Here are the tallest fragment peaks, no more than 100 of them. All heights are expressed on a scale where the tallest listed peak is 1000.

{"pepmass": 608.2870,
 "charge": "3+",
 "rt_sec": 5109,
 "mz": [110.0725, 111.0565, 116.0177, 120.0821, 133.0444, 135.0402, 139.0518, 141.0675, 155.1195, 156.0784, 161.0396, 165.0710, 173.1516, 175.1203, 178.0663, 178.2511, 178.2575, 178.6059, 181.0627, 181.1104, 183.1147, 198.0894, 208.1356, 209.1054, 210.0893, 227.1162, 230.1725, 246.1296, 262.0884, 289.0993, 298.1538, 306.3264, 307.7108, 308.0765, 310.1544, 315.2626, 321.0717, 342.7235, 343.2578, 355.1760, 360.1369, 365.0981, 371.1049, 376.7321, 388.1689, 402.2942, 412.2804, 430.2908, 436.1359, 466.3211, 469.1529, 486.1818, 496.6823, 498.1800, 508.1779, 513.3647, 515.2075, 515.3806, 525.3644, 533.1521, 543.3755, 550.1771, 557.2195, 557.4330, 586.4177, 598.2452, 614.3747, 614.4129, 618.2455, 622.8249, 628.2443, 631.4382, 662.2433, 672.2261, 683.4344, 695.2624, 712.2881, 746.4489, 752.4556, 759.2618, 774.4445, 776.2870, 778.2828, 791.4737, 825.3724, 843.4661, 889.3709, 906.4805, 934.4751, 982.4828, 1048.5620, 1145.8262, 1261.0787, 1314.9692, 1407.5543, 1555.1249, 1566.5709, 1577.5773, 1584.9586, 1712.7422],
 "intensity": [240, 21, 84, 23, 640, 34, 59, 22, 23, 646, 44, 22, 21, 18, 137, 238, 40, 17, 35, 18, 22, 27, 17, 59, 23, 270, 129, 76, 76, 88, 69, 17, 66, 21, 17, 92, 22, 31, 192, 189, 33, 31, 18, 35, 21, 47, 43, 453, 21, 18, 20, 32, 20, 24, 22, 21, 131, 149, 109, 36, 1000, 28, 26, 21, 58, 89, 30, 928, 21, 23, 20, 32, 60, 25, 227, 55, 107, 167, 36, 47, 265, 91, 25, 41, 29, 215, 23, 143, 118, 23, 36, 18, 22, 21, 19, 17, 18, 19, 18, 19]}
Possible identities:
- (tmt)-ISLAC(cam)C(cam)LNM(ox)C(cam)GAAH - 0.99
Modified residues: a TMT 6/10/11-plex tag on the N-terminus, carbamidomethylation on C5, carbamidomethylation on C6, oxidation on M9 and carbamidomethylation on C10 | Molecular formula: C70[13C]4H124N21[15N]O23S4 | Intensity explained: 74% | Backbone bonds with an ion: 13 of 13 | Organism: Desulfitobacterium hafniense | Observed mass: 1821.839 Da | Termini: one end was not made by the enzyme | Residues whose order the peaks leave open: none
Fragment matches: y1+ = 156.0784; y2+ = 227.1162; y3+ = 298.1538; y4+ = 355.1760; y5+ = 515.2075; y6+ = 662.2433; y7+ = 776.2870; y8+ = 889.3709; b1+ = 343.2578; b2+ = 430.2908; b3+ = 543.3755; b4+ = 614.4129; b5+ = 774.4445; b6+ = 934.4751; y2-H2O+ = 209.1054; y6-CH4SO+ = 598.2452; y7-CH4SO+ = 712.2881; y7-NH3+ = 759.2618; y8-CH4SO+ = 825.3724; b2-H2O+ = 412.2804; b3-H2O+ = 525.3644; a1+ = 315.2626; a2+ = 402.2942; a3+ = 515.3806; a4+ = 586.4177; a5+ = 746.4489; a6+ = 906.4805; int. NM(ox) = 262.0884; int. C(cam)GA = 289.0993; int. M(ox)C(cam) = 308.0765; int. C(cam)C(cam) = 321.0717; int. C(cam)GAA = 360.1369; int. M(ox)C(cam)G = 365.0981; int. C(cam)LN = 388.1689; int. M(ox)C(cam)GA = 436.1359; imm H = 110.0725; imm C(cam) = 133.0444; whole tag = 230.1725

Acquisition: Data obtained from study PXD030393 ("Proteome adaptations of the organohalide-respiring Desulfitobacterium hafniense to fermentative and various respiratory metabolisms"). In terms of species, the sample is from Desulfitobacterium hafniense DCB-2. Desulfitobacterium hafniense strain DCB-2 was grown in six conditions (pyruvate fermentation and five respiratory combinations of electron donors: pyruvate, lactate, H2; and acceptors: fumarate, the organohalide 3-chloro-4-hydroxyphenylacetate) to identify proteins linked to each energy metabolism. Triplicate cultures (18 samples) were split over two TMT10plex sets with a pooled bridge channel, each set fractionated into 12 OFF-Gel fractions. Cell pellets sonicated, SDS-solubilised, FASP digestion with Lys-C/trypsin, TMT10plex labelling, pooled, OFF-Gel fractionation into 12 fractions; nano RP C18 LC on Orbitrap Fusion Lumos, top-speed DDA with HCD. The peptides result from digestion with trypsin. Acquired on Orbitrap Fusion Lumos with HCD.